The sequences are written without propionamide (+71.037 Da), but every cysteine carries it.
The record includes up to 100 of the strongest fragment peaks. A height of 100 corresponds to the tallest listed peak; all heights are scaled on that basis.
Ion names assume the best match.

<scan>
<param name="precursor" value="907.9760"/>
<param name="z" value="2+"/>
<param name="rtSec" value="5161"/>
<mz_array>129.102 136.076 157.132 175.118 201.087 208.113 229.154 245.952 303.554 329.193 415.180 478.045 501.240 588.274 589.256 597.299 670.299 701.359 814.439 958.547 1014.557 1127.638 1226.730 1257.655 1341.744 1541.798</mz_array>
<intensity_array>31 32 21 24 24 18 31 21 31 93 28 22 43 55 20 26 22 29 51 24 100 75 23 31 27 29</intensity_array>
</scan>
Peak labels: 175.118 = y1+ | 329.193 = y3+ | 501.240 = y5+ | 588.274 = y6+ | 701.359 = y7+ | 814.439 = y8+ | 1014.557 = y10+ | 1127.638 = y11+ | 1341.744 = y13+ | 1541.798 = y15+ | 670.299 = b7-H2O+ | 201.087 = internal-AE | 415.180 = internal-VAED
Match: SSVAEDVISLLLSGDGPR
Confidence: near certain, 99%
PTMs: none; Molecular formula: C77H131N21O29; Monoisotopic mass: 1813.9422 Da; Error: -2.6 ppm; Bonds covered: 10 of 17; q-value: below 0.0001; Protein: Thrombomodulin (A0A3Q1MBI9); Residues: 64-81; Taxon: Bos taurus

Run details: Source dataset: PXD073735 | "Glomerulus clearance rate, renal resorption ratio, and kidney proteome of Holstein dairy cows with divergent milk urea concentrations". The sample derives from Bos taurus. The sample: strain: German Holstein; material: kidney cortex and medulla; medium: total mixed ration, 15% crude protein. The enzyme used for digestion was trypsin. MS/MS acquired on Q Exactive HF.